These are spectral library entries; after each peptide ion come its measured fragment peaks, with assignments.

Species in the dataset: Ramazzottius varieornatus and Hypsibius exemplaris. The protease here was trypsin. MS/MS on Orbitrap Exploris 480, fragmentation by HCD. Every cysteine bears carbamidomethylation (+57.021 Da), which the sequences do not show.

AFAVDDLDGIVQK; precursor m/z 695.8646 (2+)
219.113		100 <b2>
191.118		94 <a2>
1002.506		85 <y9>
290.149		63 <b3>
1101.576		39 <y10>
1172.618		32 <y11>
1003.523		31
544.349		27 <y5>
374.240		25 <y3>
659.379		20 <y6>
629.286		16
887.488		15 <y8>
258.145		13 <y2-NH3>
1102.595		12
275.172		11 <y2>
286.138		10 <internal-AVD>
147.113		9 <y1>
385.211		8 <internal-DGIV>
389.227		8
401.163		8
566.234		8
370.868		8
1214.761		7
361.223		7
171.113		7 <internal-AV>
Probability: 0.99